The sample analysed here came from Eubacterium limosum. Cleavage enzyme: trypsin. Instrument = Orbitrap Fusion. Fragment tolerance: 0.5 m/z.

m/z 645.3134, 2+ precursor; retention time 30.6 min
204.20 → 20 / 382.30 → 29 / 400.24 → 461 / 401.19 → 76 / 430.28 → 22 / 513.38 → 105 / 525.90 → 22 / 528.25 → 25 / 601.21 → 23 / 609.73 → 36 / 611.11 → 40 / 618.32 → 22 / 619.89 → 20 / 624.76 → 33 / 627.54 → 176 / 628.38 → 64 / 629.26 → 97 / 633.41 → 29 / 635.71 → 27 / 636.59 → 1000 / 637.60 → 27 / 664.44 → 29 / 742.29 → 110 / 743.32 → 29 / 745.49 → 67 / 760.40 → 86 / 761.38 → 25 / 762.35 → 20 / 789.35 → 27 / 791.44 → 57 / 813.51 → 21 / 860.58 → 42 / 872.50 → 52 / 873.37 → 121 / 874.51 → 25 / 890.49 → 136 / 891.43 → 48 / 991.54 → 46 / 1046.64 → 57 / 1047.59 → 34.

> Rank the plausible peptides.
QDWDTMIPVGK
ID confidence: 99%

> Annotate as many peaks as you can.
{"204.20": "y2", "382.30": "y4-H2O", "400.24": "y4", "401.19": "y4 M+1", "430.28": "b3", "513.38": "y5", "528.25": "b4-NH3", "618.32": "a5", "627.54": "y6-NH3", "629.26": "b5-NH3", "636.59": "parent-H2O^2+", "745.49": "y7", "760.40": "b6-NH3", "761.38": "b6-NH3 M+1", "860.58": "y8", "872.50": "b7-H2O", "873.37": "b7-NH3", "874.51": "b7-NH3 M+1", "890.49": "b7", "891.43": "b7 M+1", "1046.64": "y9", "1047.59": "y9 M+1"}

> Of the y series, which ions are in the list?
y2, y4, y5, y7, y8 and y9.

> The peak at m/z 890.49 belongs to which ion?
The peak at m/z 890.49 belongs to b7, i.e. the first 7 residues (QDWDTMI), charge 1+.

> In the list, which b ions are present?
b3 and b7.